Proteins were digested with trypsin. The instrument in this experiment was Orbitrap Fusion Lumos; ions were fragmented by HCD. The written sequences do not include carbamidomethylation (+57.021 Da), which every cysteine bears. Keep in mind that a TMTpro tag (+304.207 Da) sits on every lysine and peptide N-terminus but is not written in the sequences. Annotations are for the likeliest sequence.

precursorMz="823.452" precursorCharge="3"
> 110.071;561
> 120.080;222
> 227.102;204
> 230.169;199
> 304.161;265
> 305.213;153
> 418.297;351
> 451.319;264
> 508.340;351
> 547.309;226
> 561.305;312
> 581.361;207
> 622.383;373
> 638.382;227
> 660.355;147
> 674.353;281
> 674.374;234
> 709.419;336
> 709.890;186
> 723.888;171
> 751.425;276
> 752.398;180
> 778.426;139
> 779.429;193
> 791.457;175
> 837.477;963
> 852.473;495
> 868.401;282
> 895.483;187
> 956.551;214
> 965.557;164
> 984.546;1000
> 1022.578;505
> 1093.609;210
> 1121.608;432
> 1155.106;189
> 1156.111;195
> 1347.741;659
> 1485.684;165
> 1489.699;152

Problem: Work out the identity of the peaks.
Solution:
| m/z | ion |
|---|---|
| 451.319 | y1 +K |
| 508.340 | y2 +G |
| 622.383 | y3 +N |
| 751.425 | y4 +E |
| 852.473 | y5 +T |
| 965.557 | y6 +L |
| 1022.578 | y7 +G |
| 1347.741 | y10 +PEV |
| 674.374 | y10²⁺ |
| 418.297 | b1 +L |
| 581.361 | b2 +Y |
| 638.382 | b3 +G |
| 709.419 | b4 +A |
| 837.477 | b5 +Q |
| 984.546 | b6 +F |
| 1121.608 | b7 +H |
| 561.305 | b7²⁺ |
| 674.353 | b9²⁺ +PE |
| 723.888 | b10²⁺ +V |
| 752.398 | b11²⁺ +G |
| 956.551 | a6 |
| 1093.609 | a7 |
| 227.102 | internal-PE |
| 110.071 | imm(H) |
| 120.080 | imm(F) |
| 305.213 | whole tag |

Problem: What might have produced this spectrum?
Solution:
* LYGAQFHPEVGLTENGK (firm)

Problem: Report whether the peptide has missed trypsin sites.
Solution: Count: 0.

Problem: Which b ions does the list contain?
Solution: b1, b2, b3, b4, b5, b6, b7, b9, b10 and b11.

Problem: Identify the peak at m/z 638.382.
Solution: At m/z 638.382 the ion is b3, which denotes the first 3 residues (LYG), charge 1+.

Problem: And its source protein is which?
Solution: GMP synthase [glutamine-hydrolyzing] (GMPS, P49915), residues 184 to 200.